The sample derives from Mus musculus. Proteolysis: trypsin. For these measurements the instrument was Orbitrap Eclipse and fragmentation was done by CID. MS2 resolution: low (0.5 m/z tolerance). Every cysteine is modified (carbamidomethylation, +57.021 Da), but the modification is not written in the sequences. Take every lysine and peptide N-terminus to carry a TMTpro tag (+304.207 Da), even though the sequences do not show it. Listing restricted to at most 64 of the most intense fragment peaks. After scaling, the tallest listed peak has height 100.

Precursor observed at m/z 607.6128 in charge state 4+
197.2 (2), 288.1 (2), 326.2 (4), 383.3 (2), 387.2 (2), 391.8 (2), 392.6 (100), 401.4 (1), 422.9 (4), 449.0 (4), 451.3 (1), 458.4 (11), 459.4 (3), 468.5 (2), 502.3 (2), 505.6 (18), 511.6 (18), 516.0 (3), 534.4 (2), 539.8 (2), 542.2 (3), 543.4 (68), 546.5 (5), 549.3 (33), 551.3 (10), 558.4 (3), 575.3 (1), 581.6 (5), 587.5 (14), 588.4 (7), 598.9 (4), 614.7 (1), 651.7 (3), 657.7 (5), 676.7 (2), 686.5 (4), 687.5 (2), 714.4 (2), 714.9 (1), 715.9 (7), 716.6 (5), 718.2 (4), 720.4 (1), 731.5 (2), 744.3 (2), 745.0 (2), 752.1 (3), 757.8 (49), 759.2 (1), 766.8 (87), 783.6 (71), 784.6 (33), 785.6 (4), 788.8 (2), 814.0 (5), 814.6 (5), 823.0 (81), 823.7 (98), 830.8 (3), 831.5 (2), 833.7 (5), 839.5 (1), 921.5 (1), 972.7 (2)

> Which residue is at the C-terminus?
Arginine [R].

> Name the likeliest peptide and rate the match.
GIFEALRPLETLPVEGLIR (99%)

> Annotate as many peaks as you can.
458.4 → y4+
587.5 → y5+ +E
686.5 → y6+ +V
783.6 → y7+ +P
392.6 → y7++
449.0 → y8++ +L
546.5 → b7++
651.7 → b9++ +PL
715.9 → b10++ +E
766.8 → b11++ +T
823.0 → b12++ +L
757.8 → b11-H2O++
459.4 → y4+ isotope
588.4 → y5+ isotope
687.5 → y6+ isotope
784.6 → y7+ isotope

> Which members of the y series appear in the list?
y4, y5, y6, y7 and y8.

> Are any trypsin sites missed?
Zero.